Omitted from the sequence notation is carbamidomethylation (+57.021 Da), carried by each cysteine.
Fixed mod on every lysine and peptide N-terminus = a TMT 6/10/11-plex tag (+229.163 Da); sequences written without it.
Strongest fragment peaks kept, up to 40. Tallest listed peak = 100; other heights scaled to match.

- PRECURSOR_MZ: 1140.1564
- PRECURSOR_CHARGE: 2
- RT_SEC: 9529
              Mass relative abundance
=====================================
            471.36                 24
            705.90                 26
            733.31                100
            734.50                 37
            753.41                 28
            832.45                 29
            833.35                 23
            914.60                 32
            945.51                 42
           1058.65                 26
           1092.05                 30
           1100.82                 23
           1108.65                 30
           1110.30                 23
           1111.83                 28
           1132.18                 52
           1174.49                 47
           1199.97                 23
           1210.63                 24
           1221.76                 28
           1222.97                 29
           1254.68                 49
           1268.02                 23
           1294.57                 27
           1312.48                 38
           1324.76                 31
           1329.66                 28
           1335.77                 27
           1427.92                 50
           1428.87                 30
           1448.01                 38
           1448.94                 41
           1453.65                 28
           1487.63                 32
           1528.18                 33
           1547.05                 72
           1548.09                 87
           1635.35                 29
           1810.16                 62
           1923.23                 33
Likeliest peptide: QLGPQVQQIILVSPMGVSR (90%)
Modified residues: only the fixed ones
Elemental formula: C98[13C]4H176N27[15N]O28S
Calculated mass: 2278.3034 Da
Error: -2.3 ppm
Matched intensity: 39%
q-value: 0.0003
Protein: General vesicular transport factor p115 (USO1, O60763)
Location: 152-170
Peak identities:
m/z 733.31: y7+
m/z 832.45: y8+
m/z 945.51: y9+
m/z 1058.65: y10+
m/z 1427.92: y13+
m/z 471.36: b2+
m/z 753.41: b5+
m/z 1108.65: b8+
m/z 1221.76: b9+
m/z 1448.01: b11+
m/z 1547.05: b12+
m/z 734.50: y7+ M+1
m/z 1428.87: y13+ M+1
m/z 1448.94: b11+ M+1

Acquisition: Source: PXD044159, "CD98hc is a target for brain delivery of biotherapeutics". Source species: Homo sapiens. The digesting enzyme was trypsin. Fragmentation by CID; spectra measured on Orbitrap Fusion. Low-resolution MS/MS; allow 0.5 m/z on fragment masses.